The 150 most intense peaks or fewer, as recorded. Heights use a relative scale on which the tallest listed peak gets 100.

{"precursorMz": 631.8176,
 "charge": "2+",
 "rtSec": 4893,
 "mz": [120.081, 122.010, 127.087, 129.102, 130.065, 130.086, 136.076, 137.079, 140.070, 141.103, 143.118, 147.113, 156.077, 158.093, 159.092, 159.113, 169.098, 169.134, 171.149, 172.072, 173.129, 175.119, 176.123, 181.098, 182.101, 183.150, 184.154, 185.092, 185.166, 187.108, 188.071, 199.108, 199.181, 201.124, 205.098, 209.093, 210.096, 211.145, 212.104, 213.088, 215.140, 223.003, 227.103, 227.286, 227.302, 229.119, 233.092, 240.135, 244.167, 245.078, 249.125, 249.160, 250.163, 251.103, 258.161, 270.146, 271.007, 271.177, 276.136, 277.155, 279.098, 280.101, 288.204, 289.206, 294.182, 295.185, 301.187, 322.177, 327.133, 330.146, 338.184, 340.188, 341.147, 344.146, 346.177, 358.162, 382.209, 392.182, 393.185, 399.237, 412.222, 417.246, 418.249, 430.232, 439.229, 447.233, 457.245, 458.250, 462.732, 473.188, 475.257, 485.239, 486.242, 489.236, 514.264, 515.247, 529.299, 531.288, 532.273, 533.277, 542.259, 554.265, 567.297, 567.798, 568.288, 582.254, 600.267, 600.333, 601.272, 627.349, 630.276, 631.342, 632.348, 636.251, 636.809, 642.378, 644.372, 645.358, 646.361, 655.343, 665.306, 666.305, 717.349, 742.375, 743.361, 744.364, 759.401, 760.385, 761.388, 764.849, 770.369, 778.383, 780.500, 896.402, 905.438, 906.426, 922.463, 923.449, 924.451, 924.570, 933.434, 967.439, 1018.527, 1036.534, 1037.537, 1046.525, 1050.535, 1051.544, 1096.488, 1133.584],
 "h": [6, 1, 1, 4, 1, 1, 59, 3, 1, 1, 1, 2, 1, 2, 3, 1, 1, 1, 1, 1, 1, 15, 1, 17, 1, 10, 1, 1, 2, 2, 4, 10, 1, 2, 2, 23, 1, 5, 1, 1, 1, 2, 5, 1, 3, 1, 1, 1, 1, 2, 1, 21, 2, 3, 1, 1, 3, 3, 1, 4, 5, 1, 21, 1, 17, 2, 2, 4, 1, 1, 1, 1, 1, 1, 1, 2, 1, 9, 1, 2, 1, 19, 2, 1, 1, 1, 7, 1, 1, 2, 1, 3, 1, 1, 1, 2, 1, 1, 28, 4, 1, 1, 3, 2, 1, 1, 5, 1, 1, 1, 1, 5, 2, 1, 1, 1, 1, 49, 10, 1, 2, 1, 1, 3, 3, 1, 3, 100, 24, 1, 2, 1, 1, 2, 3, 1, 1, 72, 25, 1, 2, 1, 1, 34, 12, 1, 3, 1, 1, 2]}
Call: EPLYDIN(deam)ELR
Match confidence: very strong, 99%
Runners-up: nothing close
Modifications: deamidation on N7; Formula: C56H87N13O20; Precursor error: +1.3 ppm; Explained intensity: 80%; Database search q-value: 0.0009; Neutral mass: 1261.621 Da; Order not fixed by the main ion series: none
Peak identities: 760.39 -> y6, 923.45 -> y7, 136.08 -> imm Y, 645.36 -> y5, 1036.53 -> y8, 532.27 -> y4, 924.45 -> y7 iso1, 761.39 -> y6 iso1, 209.09 -> b2-H2O, 288.20 -> y2, 249.16 -> internal LY-CO, 417.25 -> y3, 175.12 -> y1, 1037.54 -> y8 iso1, 199.11 -> a2, 183.15 -> internal PL-CO, 646.36 -> y5 iso1, 392.18 -> internal LYD, 211.15 -> internal PL, 227.10 -> b2, 279.10 -> internal YD, 600.27 -> b5-H2O, 322.18 -> b3-H2O, 533.28 -> y4 iso1, 277.16 -> internal LY, 567.30 -> y9^2, 137.08 -> imm Y iso1, 485.24 -> b4-H2O, 905.44 -> y7-H2O, 251.10 -> internal YD-CO, 271.18 -> y2-NH3, 743.36 -> y6-NH3, 742.38 -> y6-H2O, 158.09 -> y1-NH3, 245.08 -> internal N(deam)E, 201.12 -> internal DI-CO, 473.19 -> internal DIN(deam)E, 250.16 -> internal LY-CO iso1, 399.24 -> y3-H2O, 1133.58 -> y9, 418.25 -> y3 iso1, 358.16 -> internal IN(deam)E, 567.80 -> y9^2 iso1, 515.25 -> y4-NH3, 1018.53 -> y8-H2O, 229.12 -> internal DI, 393.19 -> internal LYD iso1, 489.24 -> internal PLYD, 601.27 -> b5-H2O iso1, 340.19 -> b3, 344.15 -> internal DIN(deam), 289.21 -> y2 iso1, 514.26 -> y4-H2O, 184.15 -> internal PL-CO iso1, 210.10 -> b2-H2O iso1, 717.35 -> internal PLYDIN(deam), 627.35 -> y5-H2O, 906.43 -> y7-NH3, 744.36 -> y6-NH3 iso1, 176.12 -> y1 iso1, 486.24 -> b4-H2O iso1, 280.10 -> internal YD iso1

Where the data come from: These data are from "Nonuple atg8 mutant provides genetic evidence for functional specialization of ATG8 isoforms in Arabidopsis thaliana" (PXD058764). Species: Arabidopsis thaliana. Recorded for this sample: strain: Col-0; material: seedlings, 7-day-old; extract: streptavidin pull-down of biotinylated proteins, on-bead trypsin digest. The enzyme used for digestion was trypsin. MS2 spectra: HCD, acquired on Orbitrap Exploris 480.